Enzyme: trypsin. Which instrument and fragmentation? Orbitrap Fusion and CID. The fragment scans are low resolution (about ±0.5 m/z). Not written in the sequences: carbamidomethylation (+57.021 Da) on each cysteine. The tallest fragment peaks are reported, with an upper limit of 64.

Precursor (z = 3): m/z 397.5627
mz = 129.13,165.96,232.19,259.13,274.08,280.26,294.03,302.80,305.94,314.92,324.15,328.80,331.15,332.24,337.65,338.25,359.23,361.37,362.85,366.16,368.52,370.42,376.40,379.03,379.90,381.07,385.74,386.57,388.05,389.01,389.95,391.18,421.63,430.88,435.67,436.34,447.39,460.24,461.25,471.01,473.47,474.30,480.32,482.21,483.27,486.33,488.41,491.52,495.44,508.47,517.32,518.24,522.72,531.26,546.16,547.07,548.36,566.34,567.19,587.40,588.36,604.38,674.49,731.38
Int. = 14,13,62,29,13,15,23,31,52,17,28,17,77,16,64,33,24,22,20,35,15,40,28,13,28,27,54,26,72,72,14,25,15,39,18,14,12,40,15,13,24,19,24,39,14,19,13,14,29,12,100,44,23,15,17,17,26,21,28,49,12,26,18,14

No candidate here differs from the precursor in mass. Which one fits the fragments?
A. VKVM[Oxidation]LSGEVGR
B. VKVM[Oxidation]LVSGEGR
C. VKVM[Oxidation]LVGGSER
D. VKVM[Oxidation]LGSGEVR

The answer is A.

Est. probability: 99%
Assignments: 232.19 = y2, 259.13 = y5++, 302.80 = y6++, 331.15 = y3, 337.65 = b6++, 359.23 = y7++, 366.16 = b7++, 430.88 = b8++, 460.24 = y4, 461.25 = y4 iso1, 480.32 = b9++, 482.21 = y9++, 517.32 = y5, 518.24 = y5 iso1, 587.40 = b5, 588.36 = b5 iso1, 604.38 = y6, 674.49 = b6, 731.38 = b7